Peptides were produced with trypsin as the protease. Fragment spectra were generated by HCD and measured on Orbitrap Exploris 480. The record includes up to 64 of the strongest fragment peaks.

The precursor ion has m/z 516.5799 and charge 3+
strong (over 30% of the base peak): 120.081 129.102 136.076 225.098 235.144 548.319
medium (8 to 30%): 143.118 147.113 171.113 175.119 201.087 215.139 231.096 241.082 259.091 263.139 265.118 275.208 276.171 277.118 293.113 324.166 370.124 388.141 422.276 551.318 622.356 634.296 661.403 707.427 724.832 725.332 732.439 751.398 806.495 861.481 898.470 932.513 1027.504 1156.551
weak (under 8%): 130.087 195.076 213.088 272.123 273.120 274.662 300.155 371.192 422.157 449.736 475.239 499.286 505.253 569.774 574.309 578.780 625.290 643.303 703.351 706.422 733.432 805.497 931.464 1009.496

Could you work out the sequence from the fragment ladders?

The precursor appears at m/z 516.5799 with charge 3+; its neutral mass is 1546.718 Da.

y ions: C-terminus first, starting mass water plus a proton (19.018):
y1 147.113: +128.095 = K
y2 275.208: +128.095 = K
y3 422.276: +147.068 = F
y4 551.318: +129.042 = E
y5 622.356: +71.038 = A
y6 751.398: +129.042 = E
y7 898.470: +147.072 = F
y8 1027.504: +129.034 = E
y9 1156.551: +129.047 = E
Spacing between the final y ion and MH+: 391.17 = unidentified residues

Putting the steps together: <391.17>EEFEAEFKK. This is not a full sequence.

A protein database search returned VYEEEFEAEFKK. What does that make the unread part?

- VYE: calculated 391.174, observed 391.17
The peptide's calculated mass is 1546.719 Da.

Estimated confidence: very high
Peak labels:
m/z 120.081: F immonium
m/z 129.102: y(1)-H2O
m/z 130.087: y(1)-NH3
m/z 136.076: Y immonium
m/z 147.113: y(1)
m/z 201.087: EA internal
m/z 231.096: EE-CO internal
m/z 235.144: a(2)
m/z 241.082: EE-H2O internal
m/z 259.091: EE internal
m/z 263.139: b(2)
m/z 265.118: YE-CO internal
m/z 275.208: y(2)
m/z 276.171: FK internal
m/z 277.118: EF internal
m/z 293.113: YE internal
m/z 422.157: YEE internal
m/z 422.276: y(3)
m/z 449.736: y(7)++
m/z 505.253: y(8)-H2O++
m/z 551.318: y(4)
m/z 569.774: y(9)-H2O++
m/z 578.780: y(9)++
m/z 622.356: y(5)
m/z 634.296: y(10)-H2O++
m/z 643.303: y(10)++
m/z 724.832: y(11)++
m/z 725.332: y(11)++ isotope
m/z 751.398: y(6)
m/z 898.470: y(7)
m/z 1009.496: y(8)-H2O
m/z 1027.504: y(8)
m/z 1156.551: y(9)
Probably co-isolated: LEDEKDLEVWNR/3 at m/z 515.92, with y(1) 175.119, y(3) 475.239, y(4) 574.309, y(5) 703.351, y(7) 931.464